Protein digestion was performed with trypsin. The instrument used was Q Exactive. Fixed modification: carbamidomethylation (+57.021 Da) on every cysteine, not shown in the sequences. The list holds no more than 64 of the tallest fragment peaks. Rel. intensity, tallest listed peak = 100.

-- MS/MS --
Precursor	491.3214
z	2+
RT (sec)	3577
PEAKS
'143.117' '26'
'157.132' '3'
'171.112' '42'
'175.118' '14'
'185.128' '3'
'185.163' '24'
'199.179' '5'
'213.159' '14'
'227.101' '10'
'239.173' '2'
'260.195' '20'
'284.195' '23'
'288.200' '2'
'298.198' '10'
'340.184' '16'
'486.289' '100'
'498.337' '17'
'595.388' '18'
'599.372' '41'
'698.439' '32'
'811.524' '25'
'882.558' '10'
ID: VALVIPELK
How sure: confident
Molecular formula: C47H84N10O12
Calculated mass: 980.6270 Da
Error: +1.3 ppm
Share of listed intensity explained: 85%
Cleavages seen: 6 of 8
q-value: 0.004
Precursor neutral mass: 980.628 Da
Cleavage: one end was not made by the enzyme
Marked peaks:
a2 143.117
AL-CO internal 157.132
b2 171.112
AL internal 185.128
LV-CO internal 185.163
LV internal 213.159
PE internal 227.101
y2 260.195
b3 284.195
IPE internal 340.184
y4 486.289
y5 599.372
y6 698.439
y7 811.524
y8 882.558